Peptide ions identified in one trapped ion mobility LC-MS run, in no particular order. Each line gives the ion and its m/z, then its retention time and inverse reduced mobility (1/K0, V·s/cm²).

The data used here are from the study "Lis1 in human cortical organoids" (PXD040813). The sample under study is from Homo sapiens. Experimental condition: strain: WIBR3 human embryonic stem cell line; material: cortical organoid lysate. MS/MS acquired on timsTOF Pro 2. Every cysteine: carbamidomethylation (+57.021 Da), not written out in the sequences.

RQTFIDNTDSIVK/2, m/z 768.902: 35.4 min, 1/K0 0.994
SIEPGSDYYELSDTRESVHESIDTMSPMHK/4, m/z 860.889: 53.9 min, 1/K0 0.997
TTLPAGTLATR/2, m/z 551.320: 29.9 min, 1/K0 0.850
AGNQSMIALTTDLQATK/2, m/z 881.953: 54.1 min, 1/K0 1.075
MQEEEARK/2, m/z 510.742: 11.0 min, 1/K0 0.816
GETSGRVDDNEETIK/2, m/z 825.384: 11.5 min, 1/K0 1.005
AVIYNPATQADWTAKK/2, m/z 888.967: 40.2 min, 1/K0 1.083
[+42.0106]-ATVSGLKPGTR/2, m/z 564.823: 19.9 min, 1/K0 0.901
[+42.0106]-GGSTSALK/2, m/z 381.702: 6.0 min, 1/K0 0.745
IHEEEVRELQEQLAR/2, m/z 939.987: 42.8 min, 1/K0 1.105
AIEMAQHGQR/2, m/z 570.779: 5.4 min, 1/K0 0.833
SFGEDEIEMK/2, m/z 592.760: 37.6 min, 1/K0 0.869
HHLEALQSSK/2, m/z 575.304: 8.1 min, 1/K0 0.893
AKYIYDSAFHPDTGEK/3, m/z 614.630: 31.3 min, 1/K0 0.854
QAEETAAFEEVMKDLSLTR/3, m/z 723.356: 78.7 min, 1/K0 0.951
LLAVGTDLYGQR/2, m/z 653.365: 49.0 min, 1/K0 0.927
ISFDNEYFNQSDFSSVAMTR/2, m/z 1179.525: 69.2 min, 1/K0 1.230
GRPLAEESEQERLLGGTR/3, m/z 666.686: 29.3 min, 1/K0 0.902
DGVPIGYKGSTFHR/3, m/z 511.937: 27.6 min, 1/K0 0.787
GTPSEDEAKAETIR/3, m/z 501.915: 16.1 min, 1/K0 0.786
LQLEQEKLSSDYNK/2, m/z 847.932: 30.2 min, 1/K0 1.037
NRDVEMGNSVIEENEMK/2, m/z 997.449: 34.6 min, 1/K0 1.094
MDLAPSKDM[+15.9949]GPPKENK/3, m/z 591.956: 15.0 min, 1/K0 0.871
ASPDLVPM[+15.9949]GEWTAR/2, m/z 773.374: 48.4 min, 1/K0 0.974
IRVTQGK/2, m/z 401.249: 3.1 min, 1/K0 0.734
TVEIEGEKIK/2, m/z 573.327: 20.5 min, 1/K0 0.880
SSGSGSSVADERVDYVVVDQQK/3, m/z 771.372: 36.5 min, 1/K0 0.979
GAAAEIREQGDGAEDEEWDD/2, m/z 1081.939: 39.0 min, 1/K0 1.103
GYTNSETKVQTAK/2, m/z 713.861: 7.5 min, 1/K0 0.973
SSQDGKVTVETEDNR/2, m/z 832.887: 9.2 min, 1/K0 0.989
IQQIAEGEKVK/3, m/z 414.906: 12.0 min, 1/K0 0.714
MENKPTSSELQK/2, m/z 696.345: 8.3 min, 1/K0 0.929
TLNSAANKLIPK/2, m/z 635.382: 29.2 min, 1/K0 0.958
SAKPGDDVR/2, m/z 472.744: 0.1 min, 1/K0 0.778
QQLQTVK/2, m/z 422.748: 6.8 min, 1/K0 0.753
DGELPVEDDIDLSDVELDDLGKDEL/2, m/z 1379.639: 92.8 min, 1/K0 1.304
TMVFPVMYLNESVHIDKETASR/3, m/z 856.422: 66.1 min, 1/K0 1.011
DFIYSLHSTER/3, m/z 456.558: 39.5 min, 1/K0 0.762
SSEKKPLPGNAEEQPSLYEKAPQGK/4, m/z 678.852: 23.5 min, 1/K0 0.889
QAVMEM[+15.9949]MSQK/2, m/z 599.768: 16.3 min, 1/K0 0.870
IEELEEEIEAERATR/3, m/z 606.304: 42.3 min, 1/K0 0.865
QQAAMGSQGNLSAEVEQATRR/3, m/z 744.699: 38.5 min, 1/K0 0.968
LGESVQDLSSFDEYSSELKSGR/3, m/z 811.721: 58.1 min, 1/K0 0.967
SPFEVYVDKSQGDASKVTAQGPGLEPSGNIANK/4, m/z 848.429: 51.6 min, 1/K0 0.983
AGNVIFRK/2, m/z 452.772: 10.0 min, 1/K0 0.778
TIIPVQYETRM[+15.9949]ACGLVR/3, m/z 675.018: 67.7 min, 1/K0 0.904
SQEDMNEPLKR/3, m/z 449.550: 12.6 min, 1/K0 0.738
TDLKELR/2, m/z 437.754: 11.7 min, 1/K0 0.803
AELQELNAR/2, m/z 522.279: 21.6 min, 1/K0 0.834
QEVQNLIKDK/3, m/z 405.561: 19.4 min, 1/K0 0.698
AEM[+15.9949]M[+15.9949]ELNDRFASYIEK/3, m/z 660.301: 45.5 min, 1/K0 0.877
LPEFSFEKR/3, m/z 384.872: 38.8 min, 1/K0 0.698
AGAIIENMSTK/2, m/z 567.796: 25.9 min, 1/K0 0.844
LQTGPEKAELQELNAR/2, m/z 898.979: 34.3 min, 1/K0 1.071
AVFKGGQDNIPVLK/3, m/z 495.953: 40.4 min, 1/K0 0.803
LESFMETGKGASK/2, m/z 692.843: 19.9 min, 1/K0 0.971